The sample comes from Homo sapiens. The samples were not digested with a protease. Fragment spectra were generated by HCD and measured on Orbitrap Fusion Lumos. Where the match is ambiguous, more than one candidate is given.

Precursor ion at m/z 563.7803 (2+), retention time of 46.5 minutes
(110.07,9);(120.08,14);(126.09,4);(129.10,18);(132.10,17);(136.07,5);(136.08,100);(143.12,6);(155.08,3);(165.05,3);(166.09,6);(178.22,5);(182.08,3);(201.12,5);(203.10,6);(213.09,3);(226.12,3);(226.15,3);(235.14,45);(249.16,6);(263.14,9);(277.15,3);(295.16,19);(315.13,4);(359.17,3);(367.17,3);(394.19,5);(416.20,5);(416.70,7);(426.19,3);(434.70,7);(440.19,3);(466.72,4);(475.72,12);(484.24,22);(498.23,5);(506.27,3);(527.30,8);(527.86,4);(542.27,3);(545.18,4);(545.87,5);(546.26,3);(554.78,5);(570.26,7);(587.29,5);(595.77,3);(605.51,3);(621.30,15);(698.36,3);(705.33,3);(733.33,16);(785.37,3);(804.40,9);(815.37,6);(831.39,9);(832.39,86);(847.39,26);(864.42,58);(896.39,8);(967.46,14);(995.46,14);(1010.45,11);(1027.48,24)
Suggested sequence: VYSRDPNYL (confidence 0.99)
Chemical formula: C51H75N13O16; Theoretical neutral mass: 1125.5455 Da; Intensity explained: 65%; Bonds covered: 6 of 8; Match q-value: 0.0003; Protein: Ubiquitin-protein ligase E3A (UBE3A, Q05086); Protein positions: 276-284; Taxon: Homo sapiens; Measured neutral mass: 1125.546 Da; Order not fixed by the main ion series: S3-R4, P6-N7
Fragment assignments:
- 132.10: y1
- 295.16: y2
- 864.42: y7
- 1027.48: y8
- 263.14: b2
- 506.27: b4
- 621.30: b5
- 832.39: b7
- 416.70: b7²⁺
- 995.46: b8
- 498.23: b8²⁺
- 277.15: y2-H2O
- 847.39: y7-NH3
- 1010.45: y8-NH3
- 815.37: b7-NH3
- 235.14: a2
- 804.40: a7
- 967.46: a8
- 213.09: internal DP
- 359.17: internal SRD
- 136.08: Imm-Y